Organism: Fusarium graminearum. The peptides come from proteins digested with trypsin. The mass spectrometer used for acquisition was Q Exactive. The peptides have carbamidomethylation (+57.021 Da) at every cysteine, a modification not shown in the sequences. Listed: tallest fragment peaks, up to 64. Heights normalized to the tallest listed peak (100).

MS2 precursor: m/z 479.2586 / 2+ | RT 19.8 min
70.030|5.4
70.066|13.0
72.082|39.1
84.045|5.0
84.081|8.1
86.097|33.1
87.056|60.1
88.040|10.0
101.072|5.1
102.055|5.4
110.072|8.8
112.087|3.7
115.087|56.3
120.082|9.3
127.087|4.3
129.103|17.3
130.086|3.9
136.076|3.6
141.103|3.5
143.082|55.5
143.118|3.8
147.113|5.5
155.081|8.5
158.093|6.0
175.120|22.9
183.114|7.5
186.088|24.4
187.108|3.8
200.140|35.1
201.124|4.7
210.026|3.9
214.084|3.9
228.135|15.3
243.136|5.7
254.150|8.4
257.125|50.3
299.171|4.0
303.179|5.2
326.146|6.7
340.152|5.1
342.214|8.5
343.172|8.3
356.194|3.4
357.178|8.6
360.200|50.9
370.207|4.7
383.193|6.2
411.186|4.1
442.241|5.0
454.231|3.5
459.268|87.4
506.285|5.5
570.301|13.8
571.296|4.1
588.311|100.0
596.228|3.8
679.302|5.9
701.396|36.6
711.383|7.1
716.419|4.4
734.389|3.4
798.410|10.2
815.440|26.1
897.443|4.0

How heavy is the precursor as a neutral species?
956.503 Da, from (m/z − 1.00728) × 2.

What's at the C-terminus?
That is arginine (R).

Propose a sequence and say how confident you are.
* AANLEVGQR (99%)

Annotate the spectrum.
175.120 -> y1; 303.179 -> y2; 360.200 -> y3; 459.268 -> y4; 588.311 -> y5; 701.396 -> y6; 815.440 -> y7; 143.082 -> b2; 257.125 -> b3; 370.207 -> b4; 158.093 -> y1-17; 343.172 -> y3-17; 442.241 -> y4-17; 570.301 -> y5-18; 798.410 -> y7-17; 115.087 -> a2; 342.214 -> a4; 186.088 -> internal-AN; 200.140 -> internal-NL-28; 228.135 -> internal-NL; 243.136 -> internal-LE; 299.171 -> internal-ANL; 357.178 -> internal-NLE; 72.082 -> imm. V; 84.045 -> imm. E-18; 86.097 -> imm. L/I; 87.056 -> imm. N; 101.072 -> imm. Q; 102.055 -> imm. E; 112.087 -> imm. R-17